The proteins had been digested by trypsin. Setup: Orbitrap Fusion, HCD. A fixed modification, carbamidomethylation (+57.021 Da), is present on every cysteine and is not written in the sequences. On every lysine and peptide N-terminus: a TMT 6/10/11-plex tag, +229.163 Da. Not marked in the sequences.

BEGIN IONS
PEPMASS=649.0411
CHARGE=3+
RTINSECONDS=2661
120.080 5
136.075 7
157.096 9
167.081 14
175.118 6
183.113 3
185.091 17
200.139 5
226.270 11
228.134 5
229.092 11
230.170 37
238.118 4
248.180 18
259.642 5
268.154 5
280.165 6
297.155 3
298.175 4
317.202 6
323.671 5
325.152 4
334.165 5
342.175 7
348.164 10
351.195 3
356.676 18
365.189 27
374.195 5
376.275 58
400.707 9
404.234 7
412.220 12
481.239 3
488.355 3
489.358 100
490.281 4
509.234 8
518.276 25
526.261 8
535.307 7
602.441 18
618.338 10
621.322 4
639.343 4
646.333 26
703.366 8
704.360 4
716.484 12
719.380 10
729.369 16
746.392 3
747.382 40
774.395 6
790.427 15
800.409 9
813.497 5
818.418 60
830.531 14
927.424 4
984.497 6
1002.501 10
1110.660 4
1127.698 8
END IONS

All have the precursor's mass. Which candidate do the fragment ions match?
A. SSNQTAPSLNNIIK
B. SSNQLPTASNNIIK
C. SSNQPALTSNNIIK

The answer is A.

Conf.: 99%
Fragment ions: 157.096 [internal PS-CO], 167.081 [internal PS-H2O], 185.091 [internal PS], 200.139 [internal LN-CO], 228.134 [internal LN], 229.092 [internal NN], 230.170 [whole tag], 280.165 [internal PSL-H2O], 298.175 [internal PSL], 317.202 [b1], 342.175 [internal LNN], 376.275 [y1], 404.234 [b2], 412.220 [internal PSLN], 489.358 [y2], 490.281 [a3], 518.276 [b3], 526.261 [internal PSLNN], 602.441 [y3], 618.338 [a4], 639.343 [internal PSLNNI], 646.333 [b4], 716.484 [y4], 729.369 [b5-H2O], 747.382 [b5], 790.427 [a6], 800.409 [b6-H2O], 813.497 [y5-NH3], 818.418 [b6], 830.531 [y5], 984.497 [b8-H2O], 1002.501 [b8], 1110.660 [y8-NH3], 1127.698 [y8]